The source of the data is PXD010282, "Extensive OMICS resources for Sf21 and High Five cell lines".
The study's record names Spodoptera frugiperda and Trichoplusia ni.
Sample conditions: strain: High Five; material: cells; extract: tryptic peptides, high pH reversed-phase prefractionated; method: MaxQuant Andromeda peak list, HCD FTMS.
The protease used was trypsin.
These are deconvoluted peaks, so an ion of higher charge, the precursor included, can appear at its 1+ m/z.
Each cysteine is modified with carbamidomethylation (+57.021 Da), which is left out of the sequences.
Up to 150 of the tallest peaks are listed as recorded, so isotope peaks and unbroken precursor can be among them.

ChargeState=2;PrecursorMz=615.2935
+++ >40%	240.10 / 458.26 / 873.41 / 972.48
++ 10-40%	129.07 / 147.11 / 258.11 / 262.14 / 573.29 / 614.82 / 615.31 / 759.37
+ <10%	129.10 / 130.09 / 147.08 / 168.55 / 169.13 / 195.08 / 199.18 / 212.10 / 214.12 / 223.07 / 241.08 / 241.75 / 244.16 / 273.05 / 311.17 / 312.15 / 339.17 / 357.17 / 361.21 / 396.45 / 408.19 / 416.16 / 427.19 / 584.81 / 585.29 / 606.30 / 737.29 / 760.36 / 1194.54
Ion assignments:
129.10,y1-H2O
130.09,y1-NH3
147.11,y1
214.12,internal VN
240.10,b2-H2O
241.08,b2-NH3
258.11,b2
262.14,y2
312.15,internal DPV
339.17,b3-H2O
357.17,b3
361.21,y3
416.16,internal NWD
427.19,internal DPVD
458.26,y4
573.29,y5
759.37,y6
873.41,y7
972.48,y8
Interpretation: EQVNWDPVDK
Probability correct: 0.99
Mods: none
Molecular formula: C54H80N14O19
Calculated monoisotopic mass: 1228.5724 Da
Mass error: +0.0 ppm
From protein: leucine--tRNA ligase (LOC113496341, A0A7E5VSN7)